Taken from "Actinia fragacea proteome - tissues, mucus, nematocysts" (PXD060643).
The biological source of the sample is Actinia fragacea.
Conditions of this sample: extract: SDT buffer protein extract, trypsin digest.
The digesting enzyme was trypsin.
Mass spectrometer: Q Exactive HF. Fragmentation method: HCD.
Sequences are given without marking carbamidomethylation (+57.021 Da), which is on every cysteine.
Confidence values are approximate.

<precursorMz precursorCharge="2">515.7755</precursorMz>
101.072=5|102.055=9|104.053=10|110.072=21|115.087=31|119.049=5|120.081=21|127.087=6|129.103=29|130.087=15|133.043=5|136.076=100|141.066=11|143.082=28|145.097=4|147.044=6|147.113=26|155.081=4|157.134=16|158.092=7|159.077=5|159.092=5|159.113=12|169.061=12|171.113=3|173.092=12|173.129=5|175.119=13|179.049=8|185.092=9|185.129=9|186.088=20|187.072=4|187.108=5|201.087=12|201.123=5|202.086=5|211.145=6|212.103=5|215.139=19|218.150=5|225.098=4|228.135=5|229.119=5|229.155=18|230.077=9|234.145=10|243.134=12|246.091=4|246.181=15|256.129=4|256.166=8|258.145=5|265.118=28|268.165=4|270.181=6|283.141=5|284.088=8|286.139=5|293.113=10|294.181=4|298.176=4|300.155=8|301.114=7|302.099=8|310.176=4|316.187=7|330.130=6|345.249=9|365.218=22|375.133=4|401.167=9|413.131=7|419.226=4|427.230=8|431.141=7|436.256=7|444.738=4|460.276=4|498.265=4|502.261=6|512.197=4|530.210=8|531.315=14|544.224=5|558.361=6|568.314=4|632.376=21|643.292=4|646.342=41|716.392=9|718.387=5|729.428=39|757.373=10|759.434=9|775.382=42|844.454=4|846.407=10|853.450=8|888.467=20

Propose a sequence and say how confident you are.
AALEDADVVK
Estimated confidence: 99%

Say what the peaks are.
{"102.06": "imm E", "115.09": "a2", "129.10": "y1-H2O", "130.09": "y1-NH3", "143.08": "b2", "147.11": "y1", "229.16": "y2-NH3", "246.18": "y2", "256.17": "b3", "286.14": "internal ADV", "302.10": "internal DAD", "345.25": "y3", "401.17": "internal DADV", "431.14": "internal EDAD", "444.74": "y8(2+)", "460.28": "y4", "531.32": "y5", "646.34": "y6", "757.37": "y7-H2O", "775.38": "y7", "888.47": "y8"}

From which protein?
Myosin-10-like (LOC116307794, A0A6P8J216, Actinia tenebrosa), residues 1373 to 1382.

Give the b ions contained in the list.
b2 and b3.

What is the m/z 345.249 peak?
Identity of m/z 345.249: y3 - the last 3 residues (VVK), charge 1+.

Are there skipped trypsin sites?
Zero.